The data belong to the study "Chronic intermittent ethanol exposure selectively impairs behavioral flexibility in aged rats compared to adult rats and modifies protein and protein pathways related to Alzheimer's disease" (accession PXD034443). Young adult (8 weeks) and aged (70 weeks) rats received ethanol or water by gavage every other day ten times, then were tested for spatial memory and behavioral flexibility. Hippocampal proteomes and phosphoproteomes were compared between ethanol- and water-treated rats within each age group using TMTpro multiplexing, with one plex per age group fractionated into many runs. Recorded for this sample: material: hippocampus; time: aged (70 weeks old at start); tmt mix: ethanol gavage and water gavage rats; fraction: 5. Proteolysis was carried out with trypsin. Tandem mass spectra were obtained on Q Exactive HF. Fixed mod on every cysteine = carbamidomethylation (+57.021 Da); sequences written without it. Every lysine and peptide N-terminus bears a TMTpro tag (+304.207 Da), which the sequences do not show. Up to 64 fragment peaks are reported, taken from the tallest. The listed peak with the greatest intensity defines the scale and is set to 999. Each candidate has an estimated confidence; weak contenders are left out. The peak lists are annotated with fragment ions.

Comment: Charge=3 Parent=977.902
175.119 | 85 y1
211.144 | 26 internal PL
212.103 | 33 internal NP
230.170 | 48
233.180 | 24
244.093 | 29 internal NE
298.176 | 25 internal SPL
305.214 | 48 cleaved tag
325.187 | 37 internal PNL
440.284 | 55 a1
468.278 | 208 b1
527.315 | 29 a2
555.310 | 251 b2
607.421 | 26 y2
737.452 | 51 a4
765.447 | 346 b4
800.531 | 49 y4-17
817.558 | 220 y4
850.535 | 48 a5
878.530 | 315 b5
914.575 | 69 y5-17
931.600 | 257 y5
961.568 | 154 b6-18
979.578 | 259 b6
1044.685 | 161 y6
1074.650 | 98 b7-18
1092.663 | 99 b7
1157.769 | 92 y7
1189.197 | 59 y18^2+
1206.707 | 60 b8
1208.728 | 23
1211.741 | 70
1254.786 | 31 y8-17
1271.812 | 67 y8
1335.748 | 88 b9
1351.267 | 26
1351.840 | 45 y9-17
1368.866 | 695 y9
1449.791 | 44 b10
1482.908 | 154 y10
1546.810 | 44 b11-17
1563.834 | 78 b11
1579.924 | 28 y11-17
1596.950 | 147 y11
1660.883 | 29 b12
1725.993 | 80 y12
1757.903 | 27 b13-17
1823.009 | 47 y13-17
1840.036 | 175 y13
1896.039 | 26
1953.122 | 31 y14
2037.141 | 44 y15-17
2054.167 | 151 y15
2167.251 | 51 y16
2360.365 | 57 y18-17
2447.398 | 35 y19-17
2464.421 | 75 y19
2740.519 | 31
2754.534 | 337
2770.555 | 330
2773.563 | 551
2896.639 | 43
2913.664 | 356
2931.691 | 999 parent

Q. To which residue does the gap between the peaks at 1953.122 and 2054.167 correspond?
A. The gap is 101.045, which matches threonine (T), residue mass 101.048.

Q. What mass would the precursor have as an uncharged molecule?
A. Result 2930.684 Da; calc: (m/z − 1.00728) × 3.

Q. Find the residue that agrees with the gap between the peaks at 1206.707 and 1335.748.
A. The peaks are 129.041 apart, matching glutamate (E) with residue mass 129.043.

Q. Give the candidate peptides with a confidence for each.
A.
* YSPLITINENNPNLINPIKR: 99%

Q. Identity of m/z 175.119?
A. The ion y1 gives the peak at m/z 175.119; it corresponds to the last residue (R), charge 1+.